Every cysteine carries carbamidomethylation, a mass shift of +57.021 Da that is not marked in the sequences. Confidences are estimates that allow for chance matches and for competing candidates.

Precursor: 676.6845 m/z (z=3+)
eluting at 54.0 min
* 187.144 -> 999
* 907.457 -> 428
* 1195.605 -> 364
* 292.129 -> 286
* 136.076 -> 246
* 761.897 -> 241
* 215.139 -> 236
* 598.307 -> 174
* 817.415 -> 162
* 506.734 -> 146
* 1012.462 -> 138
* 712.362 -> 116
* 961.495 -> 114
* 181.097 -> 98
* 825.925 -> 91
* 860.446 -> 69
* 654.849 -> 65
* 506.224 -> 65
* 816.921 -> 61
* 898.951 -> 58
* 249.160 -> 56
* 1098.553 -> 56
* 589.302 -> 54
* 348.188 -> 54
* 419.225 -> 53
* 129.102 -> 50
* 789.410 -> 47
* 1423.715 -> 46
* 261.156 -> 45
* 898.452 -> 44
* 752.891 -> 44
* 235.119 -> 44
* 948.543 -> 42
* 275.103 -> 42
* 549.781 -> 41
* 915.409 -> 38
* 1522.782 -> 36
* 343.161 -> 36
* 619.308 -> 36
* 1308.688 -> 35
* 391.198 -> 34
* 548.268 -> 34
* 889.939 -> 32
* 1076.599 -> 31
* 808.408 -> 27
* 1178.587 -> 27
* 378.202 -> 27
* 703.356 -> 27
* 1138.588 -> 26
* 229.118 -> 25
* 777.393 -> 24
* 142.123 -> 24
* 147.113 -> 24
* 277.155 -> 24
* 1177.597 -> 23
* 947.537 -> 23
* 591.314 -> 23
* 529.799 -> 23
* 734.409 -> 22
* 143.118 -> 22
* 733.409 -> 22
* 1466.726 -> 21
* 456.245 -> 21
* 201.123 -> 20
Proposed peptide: TIYQVDLPHTAIQEASNK
Estimated probability: 99%
Could also be: none
PTMs: none | Precursor error: -0.3 ppm | Matched intensity: 85% | Bond coverage: 15 of 17 | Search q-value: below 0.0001 | Taxon: Homo sapiens | Measured neutral mass: 2027.032 Da
Marked peaks:
m/z 129.102: y1-H2O+
m/z 136.076: imm. Y
m/z 147.113: y1+
m/z 187.144: a2+
m/z 201.123: int. DL-CO
m/z 215.139: b2+
m/z 229.118: int. DL
m/z 235.119: int. PH
m/z 249.160: int. IY-CO
m/z 261.156: y2+
m/z 277.155: int. IY
m/z 292.129: int. YQ
m/z 343.161: int. QVD
m/z 348.188: y3+
m/z 378.202: b3+
m/z 391.198: int. YQV
m/z 419.225: y4+
m/z 456.245: int. QVDL
m/z 506.224: int. YQVD
m/z 548.268: y5+
m/z 549.781: y10++
m/z 589.302: y11-H2O++
m/z 598.307: y11++
m/z 654.849: y12++
m/z 703.356: y13-H2O++
m/z 712.362: y13++
m/z 752.891: y14-H2O++
m/z 761.897: y14++
m/z 789.410: y7+
m/z 816.921: y15-H2O++
m/z 817.415: y15-NH3++
m/z 825.925: y15++
m/z 860.446: y8+
m/z 898.452: y16-H2O++
m/z 898.951: y16-NH3++
m/z 907.457: y16++
m/z 961.495: y9+
m/z 1098.553: y10+
m/z 1177.597: y11-H2O+
m/z 1178.587: y11-NH3+
m/z 1195.605: y11+
m/z 1308.688: y12+
m/z 1423.715: y13+
m/z 1522.782: y14+

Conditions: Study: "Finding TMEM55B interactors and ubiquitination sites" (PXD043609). The sample analysed here came from Homo sapiens. Conditions of this sample: strain: U2OS; material: cells; genotype: overexpression of TMEM55B-GFP; extract: GFP immunoprecipitation, gel bands. Digestion: trypsin. Acquired on Orbitrap Fusion Lumos with HCD.